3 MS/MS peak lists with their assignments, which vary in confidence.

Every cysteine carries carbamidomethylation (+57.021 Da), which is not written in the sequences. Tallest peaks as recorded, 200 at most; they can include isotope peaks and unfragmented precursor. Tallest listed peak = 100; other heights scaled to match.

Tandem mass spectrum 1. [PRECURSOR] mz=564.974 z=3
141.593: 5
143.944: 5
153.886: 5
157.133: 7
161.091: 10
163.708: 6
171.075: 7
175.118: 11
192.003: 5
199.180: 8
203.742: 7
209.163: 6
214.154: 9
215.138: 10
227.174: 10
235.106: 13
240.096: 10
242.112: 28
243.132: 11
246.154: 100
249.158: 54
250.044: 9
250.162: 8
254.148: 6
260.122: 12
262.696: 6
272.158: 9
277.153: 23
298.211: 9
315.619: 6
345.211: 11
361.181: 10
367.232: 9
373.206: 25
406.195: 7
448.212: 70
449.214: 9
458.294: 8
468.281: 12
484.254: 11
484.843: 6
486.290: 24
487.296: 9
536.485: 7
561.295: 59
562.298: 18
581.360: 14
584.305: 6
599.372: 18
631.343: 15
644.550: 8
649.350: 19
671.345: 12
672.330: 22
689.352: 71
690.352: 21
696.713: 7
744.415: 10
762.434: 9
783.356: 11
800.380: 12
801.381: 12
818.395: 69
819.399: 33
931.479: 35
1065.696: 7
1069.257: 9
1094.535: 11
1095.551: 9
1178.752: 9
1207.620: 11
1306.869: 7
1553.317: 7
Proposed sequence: TSAILLYLEQLSDAR 0.99
Fragment assignments: y2 (246.15), y6 (689.35), y4 (448.21), y7 (818.40), y5 (561.30), int(LY-CO) (249.16), y8 (931.48), y7 isotope (819.40), b3-H2O (242.11), b4 (373.21), b5 (486.29), int(LY) (277.15), y6-NH3 (672.33), y6 isotope (690.35), b6 (599.37), y5 isotope (562.30), b6-H2O (581.36), b3 (260.12), y6-H2O (671.35), b5-H2O (468.28), y7-H2O (800.38), y7-H2O isotope (801.38), y9 (1094.54), a4 (345.21), int(LE) (243.13), y10 (1207.62), y1 (175.12), int(IL) (227.17), a2 (161.09), y3 (361.18), int(LE-CO) (215.14), b5 isotope (487.30), b7 (762.43), y4 isotope (449.21), int(SAI) (272.16), int(AIL) (298.21), int(LY-CO) isotope (250.16), int(IL-CO) (199.18), a5 (458.29), int(YLE) (406.20), b2-H2O (171.08), int(SAI-H2O) (254.15)

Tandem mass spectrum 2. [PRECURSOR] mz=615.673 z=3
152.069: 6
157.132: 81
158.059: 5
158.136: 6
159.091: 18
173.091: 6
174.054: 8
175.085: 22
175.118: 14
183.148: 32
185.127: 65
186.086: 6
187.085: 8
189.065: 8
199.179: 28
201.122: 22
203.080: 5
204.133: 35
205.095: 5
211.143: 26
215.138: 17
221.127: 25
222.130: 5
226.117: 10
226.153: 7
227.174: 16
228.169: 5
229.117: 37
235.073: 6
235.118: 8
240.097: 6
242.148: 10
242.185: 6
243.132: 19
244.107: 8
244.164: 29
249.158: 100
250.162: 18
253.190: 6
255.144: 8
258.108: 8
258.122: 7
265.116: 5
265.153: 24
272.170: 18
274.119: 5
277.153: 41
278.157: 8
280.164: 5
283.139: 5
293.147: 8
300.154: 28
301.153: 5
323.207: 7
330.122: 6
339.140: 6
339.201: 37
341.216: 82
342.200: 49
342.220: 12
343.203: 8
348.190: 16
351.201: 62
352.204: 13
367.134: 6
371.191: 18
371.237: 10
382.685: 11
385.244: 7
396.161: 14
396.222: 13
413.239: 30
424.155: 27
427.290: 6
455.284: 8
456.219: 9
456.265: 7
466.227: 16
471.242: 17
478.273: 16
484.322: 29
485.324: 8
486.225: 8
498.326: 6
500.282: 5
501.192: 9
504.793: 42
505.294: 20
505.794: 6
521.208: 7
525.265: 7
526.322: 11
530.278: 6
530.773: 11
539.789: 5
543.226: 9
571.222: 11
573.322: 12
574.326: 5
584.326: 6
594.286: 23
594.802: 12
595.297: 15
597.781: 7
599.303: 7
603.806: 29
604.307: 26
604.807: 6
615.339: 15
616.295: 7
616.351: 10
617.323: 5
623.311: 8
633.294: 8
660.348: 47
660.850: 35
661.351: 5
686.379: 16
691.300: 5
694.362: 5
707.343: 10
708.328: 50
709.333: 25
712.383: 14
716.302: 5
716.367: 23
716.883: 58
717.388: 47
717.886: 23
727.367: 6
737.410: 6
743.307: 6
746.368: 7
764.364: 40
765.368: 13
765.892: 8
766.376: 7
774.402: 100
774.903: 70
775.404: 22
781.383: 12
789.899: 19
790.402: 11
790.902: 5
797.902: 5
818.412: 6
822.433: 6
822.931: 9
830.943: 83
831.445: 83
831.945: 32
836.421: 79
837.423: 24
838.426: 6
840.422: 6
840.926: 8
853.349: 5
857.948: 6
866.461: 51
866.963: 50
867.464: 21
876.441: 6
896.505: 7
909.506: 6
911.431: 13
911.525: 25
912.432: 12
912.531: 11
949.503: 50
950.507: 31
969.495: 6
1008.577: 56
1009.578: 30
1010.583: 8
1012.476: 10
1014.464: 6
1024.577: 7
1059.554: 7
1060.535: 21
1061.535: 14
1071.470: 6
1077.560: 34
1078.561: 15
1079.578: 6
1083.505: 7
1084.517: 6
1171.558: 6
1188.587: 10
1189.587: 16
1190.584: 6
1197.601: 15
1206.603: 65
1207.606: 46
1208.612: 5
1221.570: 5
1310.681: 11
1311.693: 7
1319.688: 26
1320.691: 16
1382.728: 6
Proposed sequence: LALDLLEQIKNGADFGK 0.99
Fragment assignments: y14++ (774.40), y15++ (830.94), y15++ isotope (831.45), a2 (157.13), y8 (836.42), y14++ isotope (774.90), b2 (185.13), y11 (1206.60), y3 (351.20), y13++ (716.88), y16++ (866.46), y7 (708.33), y9 (949.50), y16++ isotope (866.96), int(LDL) (342.20), y13++ isotope (717.39), y12++ (660.35), y11 isotope (1207.61), int(LD) (229.12), y12++ isotope (660.85), y2 (204.13), y10 (1077.56), y15++ 2nd isotope (831.95), y9 isotope (950.51), b4 (413.24), y11++ (603.81), int(ALD) (300.15), int(LL-CO) (199.18), y11++ isotope (604.31), y12 (1319.69), y7 isotope (709.33), y8 isotope (837.42), y6 (594.29), y13++ 2nd isotope (717.89), int(LD-CO) (201.12), y14++ 2nd isotope (775.40), y16++ 2nd isotope (867.46), y10-NH3 (1060.54), int(LE) (243.13), int(LEQ) (371.19), int(LE-CO) (215.14), int(DLLE) (471.24), int(LL) (227.17), y4 (466.23), y11-NH3 (1189.59), y12 isotope (1320.69), y10 isotope (1078.56), y11-NH3++ (595.30), y10-NH3 isotope (1061.54), y3 isotope (352.20), y11-H2O++ (594.80), y10-NH3++ (530.77), b5 (526.32), y11-H2O (1188.59), int(QI) (242.15), y15-NH3++ isotope (822.93), y14-NH3++ (765.89), int(LDLL) (455.28), int(EQ) (258.11), int(LDL) isotope (343.20), y10-H2O (1059.55), b8 (896.51), a4 (385.24), int(EQ-H2O) (240.10), y11++ 2nd isotope (604.81), y15-NH3++ (822.43), y16-NH3++ (857.95), y10-H2O++ (530.28), y11-NH3 isotope (1190.58), a2 isotope (158.14), y8-H2O (818.41), y8 2nd isotope (838.43), a5 (498.33), int(IK) (242.19), int(FG) (205.10), y11 2nd isotope (1208.61), y12++ 2nd isotope (661.35), y7-NH3 (691.30)

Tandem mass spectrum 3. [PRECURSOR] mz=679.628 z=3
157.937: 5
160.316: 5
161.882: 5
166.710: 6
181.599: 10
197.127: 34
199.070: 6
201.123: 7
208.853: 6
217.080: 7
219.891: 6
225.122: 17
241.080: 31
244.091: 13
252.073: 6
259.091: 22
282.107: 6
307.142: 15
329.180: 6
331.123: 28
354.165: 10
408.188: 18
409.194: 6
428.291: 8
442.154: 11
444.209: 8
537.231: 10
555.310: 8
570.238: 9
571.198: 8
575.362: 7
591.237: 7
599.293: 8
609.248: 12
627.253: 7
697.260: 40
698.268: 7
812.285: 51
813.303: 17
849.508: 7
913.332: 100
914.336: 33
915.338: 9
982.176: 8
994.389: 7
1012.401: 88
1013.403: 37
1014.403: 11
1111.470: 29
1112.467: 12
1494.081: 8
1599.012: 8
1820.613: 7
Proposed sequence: (-17.03)-QIEESGADLVVTDCETCK 0.50; else (-17.03)-QIEESGADIVVTDCETCK 0.50
Fragment assignments, taking the likeliest candidate: y7 (913.33), y8 (1012.40), y6 (812.29), y5 (697.26), y8 isotope (1013.40), a2 (197.13), y7 isotope (914.34), int(EE-H2O) (241.08), y9 (1111.47), int(SGAD) (331.12), int(EE) (259.09), y3 (408.19), b2 (225.12), y2 (307.14), int(GAD) (244.09), b6-H2O (609.25), y9 isotope (1112.47), y8 2nd isotope (1014.40), b3 (354.17), y4 (537.23), b5 (570.24), y7 2nd isotope (915.34), y8-H2O (994.39), y5 isotope (698.27), int(VT) (201.12), b6 (627.25), int(ES) (217.08), y3 isotope (409.19), int(ES-H2O) (199.07)

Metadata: Digest: trypsin. Tandem mass spectra were obtained on Orbitrap Fusion Lumos by means of HCD fragmentation.